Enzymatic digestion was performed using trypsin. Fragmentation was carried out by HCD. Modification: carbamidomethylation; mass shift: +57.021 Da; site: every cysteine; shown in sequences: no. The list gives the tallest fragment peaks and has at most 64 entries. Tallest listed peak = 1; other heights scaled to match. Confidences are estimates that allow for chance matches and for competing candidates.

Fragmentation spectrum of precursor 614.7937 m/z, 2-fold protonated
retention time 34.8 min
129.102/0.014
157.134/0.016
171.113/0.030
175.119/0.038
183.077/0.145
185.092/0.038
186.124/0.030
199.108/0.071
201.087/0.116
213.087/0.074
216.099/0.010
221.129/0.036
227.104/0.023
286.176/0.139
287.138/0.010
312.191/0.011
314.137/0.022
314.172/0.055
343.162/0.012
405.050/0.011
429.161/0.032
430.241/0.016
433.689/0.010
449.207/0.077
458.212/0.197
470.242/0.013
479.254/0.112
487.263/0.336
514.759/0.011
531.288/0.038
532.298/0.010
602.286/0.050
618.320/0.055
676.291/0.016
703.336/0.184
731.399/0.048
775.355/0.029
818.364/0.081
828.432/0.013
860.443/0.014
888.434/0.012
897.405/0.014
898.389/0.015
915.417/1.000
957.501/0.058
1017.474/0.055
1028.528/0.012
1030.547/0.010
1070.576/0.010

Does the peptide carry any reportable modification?
Yes, list acetylation on the N-terminus.

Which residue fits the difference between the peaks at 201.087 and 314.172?
The difference is 113.085, which corresponds to leucine or isoleucine (L/I), residue mass 113.084.

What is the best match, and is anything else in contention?
(ac)-SAIPDTDGPSAR (99%)

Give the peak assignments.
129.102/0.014 ?
157.134/0.016 ?
171.113/0.030 ?
175.119/0.038 y1
183.077/0.145 b2-H2O
185.092/0.038 int. PS
186.124/0.030 ?
199.108/0.071 ?
201.087/0.116 b2
213.087/0.074 int. PD
216.099/0.010 ?
221.129/0.036 ?
227.104/0.023 ?
286.176/0.139 a3
287.138/0.010 ?
312.191/0.011 ?
314.137/0.022 int. PDT
314.172/0.055 b3
343.162/0.012 ?
405.050/0.011 ?
429.161/0.032 int. PDTD
430.241/0.016 y4
433.689/0.010 ?
449.207/0.077 y9-H2O²⁺
458.212/0.197 y9²⁺
470.242/0.013 ?
479.254/0.112 ?
487.263/0.336 y5
514.759/0.011 y10²⁺
531.288/0.038 ?
532.298/0.010 ?
602.286/0.050 y6
618.320/0.055 ?
676.291/0.016 ?
703.336/0.184 y7
731.399/0.048 ?
775.355/0.029 ?
818.364/0.081 y8
828.432/0.013 ?
860.443/0.014 ?
888.434/0.012 ?
897.405/0.014 y9-H2O
898.389/0.015 y9-NH3
915.417/1.000 y9
957.501/0.058 ?
1017.474/0.055 ?
1028.528/0.012 ?
1030.547/0.010 ?
1070.576/0.010 ?

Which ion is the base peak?
The ion y9 accounts for m/z 915.417: the last 9 residues (PDTDGPSAR), charge 1+.